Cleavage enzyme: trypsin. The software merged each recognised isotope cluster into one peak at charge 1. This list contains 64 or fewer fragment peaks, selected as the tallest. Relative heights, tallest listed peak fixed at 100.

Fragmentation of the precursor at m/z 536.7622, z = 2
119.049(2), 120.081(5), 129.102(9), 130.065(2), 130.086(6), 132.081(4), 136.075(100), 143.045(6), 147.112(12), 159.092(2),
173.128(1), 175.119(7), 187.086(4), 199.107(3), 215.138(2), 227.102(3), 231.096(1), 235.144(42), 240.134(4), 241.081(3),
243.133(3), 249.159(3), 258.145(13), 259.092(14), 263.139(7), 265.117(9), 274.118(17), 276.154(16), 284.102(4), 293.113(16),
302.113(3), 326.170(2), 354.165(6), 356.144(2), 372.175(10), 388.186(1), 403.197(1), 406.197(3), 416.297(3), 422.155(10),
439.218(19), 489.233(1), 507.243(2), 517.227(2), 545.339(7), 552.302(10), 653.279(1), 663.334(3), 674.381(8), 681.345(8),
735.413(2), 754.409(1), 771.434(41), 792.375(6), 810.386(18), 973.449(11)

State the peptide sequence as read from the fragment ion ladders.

The precursor m/z of 536.7622 at charge 2+ translates to a neutral mass of 1071.510 Da.

Series: y; read from: C-terminus; start: water plus a proton (19.018):
y1 147.112: +128.094 = K
y2 276.154: +129.042 = E
y3 439.218: +163.064 = Y
y4 552.302: +113.084 = L/I
y5 681.345: +129.043 = E
y6 810.386: +129.041 = E
y7 973.449: +163.063 = Y
From: last y ion; to: whole peptide (MH+); difference: 99.07 = V

Answer: the peptide is VYEELYEK, with calculated mass 1071.512 Da. Caveat: nothing in these steps tells L from I.

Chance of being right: 99%
Ion assignments: 129.102 (y1-H2O) | 130.086 (y1-NH3) | 136.075 (imm(Y)) | 147.112 (y1) | 215.138 (internal EL-CO) | 231.096 (internal EE-CO) | 235.144 (a2) | 241.081 (internal EE-H2O) | 243.133 (internal EL) | 258.145 (y2-H2O) | 259.092 (internal EE) | 263.139 (b2) | 265.117 (internal YE-CO) | 276.154 (y2) | 293.113 (internal YE) | 354.165 (internal EEL-H2O) | 372.175 (internal EEL) | 388.186 (internal ELY-H2O) | 406.197 (internal ELY) | 422.155 (internal YEE) | 439.218 (y3) | 552.302 (y4) | 663.334 (y5-H2O) | 681.345 (y5) | 792.375 (y6-H2O) | 810.386 (y6) | 973.449 (y7)